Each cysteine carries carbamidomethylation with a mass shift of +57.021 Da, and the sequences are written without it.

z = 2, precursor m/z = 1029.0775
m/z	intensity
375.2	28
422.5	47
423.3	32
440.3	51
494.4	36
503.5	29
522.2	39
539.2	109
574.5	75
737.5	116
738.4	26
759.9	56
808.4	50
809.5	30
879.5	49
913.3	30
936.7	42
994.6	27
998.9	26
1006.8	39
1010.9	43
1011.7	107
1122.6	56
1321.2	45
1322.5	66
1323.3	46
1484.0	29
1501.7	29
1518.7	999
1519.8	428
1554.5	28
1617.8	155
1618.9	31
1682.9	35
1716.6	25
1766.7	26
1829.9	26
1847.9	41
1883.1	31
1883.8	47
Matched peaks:
| m/z | ion |
|---|---|
| 375.2 | y3 |
| 503.5 | y4 |
| 574.5 | y5 |
| 737.5 | y6 |
| 808.4 | y7 |
| 879.5 | y8 |
| 1122.6 | y10 |
| 1322.5 | y12 |
| 1518.7 | y14 |
| 759.9 | y14 2+ |
| 1617.8 | y15 |
| 1829.9 | y17 |
| 440.3 | b4 |
| 539.2 | b5 |
| 1484.0 | b14 |
| 1682.9 | b16 |
| 1883.1 | b18 |
| 1501.7 | y14-NH3 |
| 522.2 | b5-NH3 |
| 738.4 | y6 iso1 |
| 1323.3 | y12 iso1 |
| 1519.8 | y14 iso1 |
| 1618.9 | y15 iso1 |
What it could be:
- QVIVVPVSLENAAYAQTVR [99%]
Modifications: none; Molecular formula: C92H153N25O28; Calculated monoisotopic mass: 2056.1317 Da; Intensity explained: 79%; Bonds covered: 12 of 18; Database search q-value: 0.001; Protein match: threonine--tRNA ligase (Tb05.28F8.150, Q57W54); Species: Trypanosoma brucei

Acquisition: Taxonomy: Trypanosoma brucei. The study examines whether the Trypanosoma brucei zinc-finger protein UMSBP2 acts as a chromatin remodeler. Proteins binding UMSBP2 were captured from cell lysate on an affinity column carrying UMSBP2, eluted with high salt, separated by SDS-PAGE, and gel bands were identified by LC-MS/MS. Sample conditions: material: cell lysate; treatment: affinity pull-down with TbUMSBP2 bait; extract: high-salt eluate, SDS-PAGE gel band, tryptic digest. Proteolytic enzyme: trypsin. Instrument used: LTQ Orbitrap. Fragmentation used: CID. Fragment masses are of low resolution, good to about 0.5 m/z.